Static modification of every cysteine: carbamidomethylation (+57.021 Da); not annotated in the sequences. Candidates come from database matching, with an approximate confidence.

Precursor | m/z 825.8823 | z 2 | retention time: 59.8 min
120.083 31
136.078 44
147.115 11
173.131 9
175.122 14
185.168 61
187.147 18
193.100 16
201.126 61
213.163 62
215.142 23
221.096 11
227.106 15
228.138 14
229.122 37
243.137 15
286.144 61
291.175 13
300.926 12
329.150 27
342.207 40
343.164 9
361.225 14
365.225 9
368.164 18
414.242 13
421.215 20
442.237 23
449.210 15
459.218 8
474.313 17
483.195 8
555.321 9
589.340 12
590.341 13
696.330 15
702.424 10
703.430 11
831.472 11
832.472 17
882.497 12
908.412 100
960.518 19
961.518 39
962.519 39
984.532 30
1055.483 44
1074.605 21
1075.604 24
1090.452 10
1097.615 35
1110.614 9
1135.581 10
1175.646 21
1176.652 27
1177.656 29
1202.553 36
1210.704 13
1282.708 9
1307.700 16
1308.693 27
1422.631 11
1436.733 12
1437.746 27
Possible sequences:
1. DIGYFFPDTDDAFK (prob. 99%)
Elemental formula: C78H103N15O25
Monoisotopic mass: 1649.7250 Da
Precursor error: +15.2 ppm
Explained intensity: 35%
Measured neutral mass: 1649.750 Da
Assigned peaks:
147.115,y1 +K
365.225,y3 +AF
696.330,y6 +TDD
908.412,y8 +PD
1055.483,y9 +F
1202.553,y10 +F
1422.631,y12 +GY
229.122,b2 +DI
286.144,b3 +G
449.210,b4 +Y
201.126,a2
421.215,a4
368.164,int GYF
120.083,F immonium
136.078,Y immonium
Probable co-eluting peptide: VDNLIIGGGLAYTFAK, 2+, precursor 826.47. Ions: b3 329.150, b4 442.237, b5 555.321, y10 984.532, y11 1097.615, y12 1210.704

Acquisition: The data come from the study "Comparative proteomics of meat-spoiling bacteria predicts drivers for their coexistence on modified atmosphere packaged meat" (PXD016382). Recorded for this sample: material: bacterial cells; medium: meat simulation medium; time: exponential growth phase. Proteins were proteolysed with trypsin. Acquired on Q Exactive HF-X with HCD.